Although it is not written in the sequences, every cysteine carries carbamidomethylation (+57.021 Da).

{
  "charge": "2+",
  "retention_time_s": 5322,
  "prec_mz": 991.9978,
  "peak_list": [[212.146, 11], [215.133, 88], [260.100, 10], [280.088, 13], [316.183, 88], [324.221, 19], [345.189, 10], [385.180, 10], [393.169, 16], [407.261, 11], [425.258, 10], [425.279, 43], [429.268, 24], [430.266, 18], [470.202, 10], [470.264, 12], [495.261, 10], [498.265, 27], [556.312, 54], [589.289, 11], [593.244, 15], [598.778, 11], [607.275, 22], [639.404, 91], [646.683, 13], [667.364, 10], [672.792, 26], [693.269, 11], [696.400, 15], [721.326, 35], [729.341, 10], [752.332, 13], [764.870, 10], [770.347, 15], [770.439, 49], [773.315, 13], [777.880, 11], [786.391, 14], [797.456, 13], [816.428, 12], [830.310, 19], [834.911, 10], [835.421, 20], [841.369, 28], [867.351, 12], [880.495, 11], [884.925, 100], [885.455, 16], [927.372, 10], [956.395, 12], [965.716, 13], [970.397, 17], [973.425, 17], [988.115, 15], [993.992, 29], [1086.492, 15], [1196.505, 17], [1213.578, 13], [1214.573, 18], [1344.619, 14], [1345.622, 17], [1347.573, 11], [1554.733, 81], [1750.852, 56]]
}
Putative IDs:
#1 GAALGQNDNMLQMPIITPV (fairly confident)
PTMs: none; Theoretical neutral mass: 1981.9965 Da; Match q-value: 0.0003; Neutral mass: 1981.981 Da
Matched peaks: 639.404 is y6, 316.183 is y3, 1554.733 is b15, 1750.852 is b17-H2O, 770.439 is y7, 841.369 is b9, 498.265 is b6, 429.268 is y4, 1214.573 is b12 isotope, 1345.622 is b13 isotope, 1344.619 is b13, 1213.578 is b12, 880.495 is y8-H2O

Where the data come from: Digested with trypsin.